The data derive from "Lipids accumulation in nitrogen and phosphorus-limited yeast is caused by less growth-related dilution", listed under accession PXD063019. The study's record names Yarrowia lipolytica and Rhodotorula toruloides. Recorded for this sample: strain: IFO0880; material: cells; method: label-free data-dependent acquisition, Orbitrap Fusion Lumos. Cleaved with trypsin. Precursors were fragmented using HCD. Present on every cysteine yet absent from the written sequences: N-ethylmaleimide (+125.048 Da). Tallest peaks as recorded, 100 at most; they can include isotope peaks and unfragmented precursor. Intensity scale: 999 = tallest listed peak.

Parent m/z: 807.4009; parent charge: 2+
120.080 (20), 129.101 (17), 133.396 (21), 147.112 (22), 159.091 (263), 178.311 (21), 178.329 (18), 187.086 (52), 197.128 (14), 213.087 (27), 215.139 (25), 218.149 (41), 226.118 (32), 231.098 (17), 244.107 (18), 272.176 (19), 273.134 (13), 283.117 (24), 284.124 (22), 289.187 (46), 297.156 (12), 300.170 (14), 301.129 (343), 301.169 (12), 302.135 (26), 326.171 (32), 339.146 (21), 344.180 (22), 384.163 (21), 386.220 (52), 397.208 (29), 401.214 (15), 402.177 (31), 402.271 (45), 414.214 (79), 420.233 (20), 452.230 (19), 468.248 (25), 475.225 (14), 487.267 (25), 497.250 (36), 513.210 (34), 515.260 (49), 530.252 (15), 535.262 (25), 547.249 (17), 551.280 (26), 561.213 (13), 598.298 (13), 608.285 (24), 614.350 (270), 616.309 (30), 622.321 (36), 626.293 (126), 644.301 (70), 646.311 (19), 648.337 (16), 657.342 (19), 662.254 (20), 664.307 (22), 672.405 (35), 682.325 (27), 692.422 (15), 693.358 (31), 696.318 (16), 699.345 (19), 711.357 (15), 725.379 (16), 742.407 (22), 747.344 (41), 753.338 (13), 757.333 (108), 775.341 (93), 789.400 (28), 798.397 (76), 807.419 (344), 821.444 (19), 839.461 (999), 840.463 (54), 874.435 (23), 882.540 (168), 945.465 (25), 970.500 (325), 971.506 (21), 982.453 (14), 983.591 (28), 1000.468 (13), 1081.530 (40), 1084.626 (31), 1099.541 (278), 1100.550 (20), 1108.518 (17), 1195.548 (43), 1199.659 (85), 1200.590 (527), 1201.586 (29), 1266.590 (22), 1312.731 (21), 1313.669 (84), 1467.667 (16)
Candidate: GGWLTEMPQPDLAAK [0.99]
Modified residues: none; Chemical formula: C72H112N18O22S; Theoretical neutral mass: 1612.7919 Da; Precursor error: -2.9 ppm; Explained intensity: 76%; Measured neutral mass: 1612.787 Da
Fragment matches:
y1	147.11
y2	218.15
y3	289.19
y4	402.27
y6	614.35
y7	742.41
y8	839.46
y8(2+)	420.23
y9	970.50
y10	1099.54
y11	1200.59
y12	1313.67
y12(2+)	657.34
b3	301.13
b4	414.21
b5	515.26
b6	644.30
b7	775.34
y1-18	129.10
y7-17	725.38
y8-18	821.44
y10-18	1081.53
y12-18(2+)	648.34
b3-18	283.12
b5-18	497.25
b6-18	626.29
b7-18	757.33
b9-18	982.45
a3	273.13
a4	386.22
a5	487.27
a6	616.31
a7	747.34
parent-18(2+)	798.40
int(LT-18)	197.13
int(PD)	213.09
int(LT)	215.14
int(PQ)	226.12
int(TE)	231.10
int(GW)	244.11
int(WL-28)	272.18
int(WL)	300.17
int(PDL)	326.17
int(LTE)	344.18
int(PDLA)	397.21
int(WLT)	401.21
int(PDLAA)	468.25
int(LTEM)	475.23
int(PQPDL)	551.28
int(PQPDLA)	622.32
Imm-W	159.09
b3 isotope	302.14
y8 isotope	840.46
y9 isotope	971.51
y10 isotope	1100.55
y11 isotope	1201.59
Likely co-fragmented peptide: LSFASYADLVNEER, charge 2, m/z 807.39; its peaks: y4 547.25, y5 646.31, y8 945.47, y9 1108.52, y11 1266.59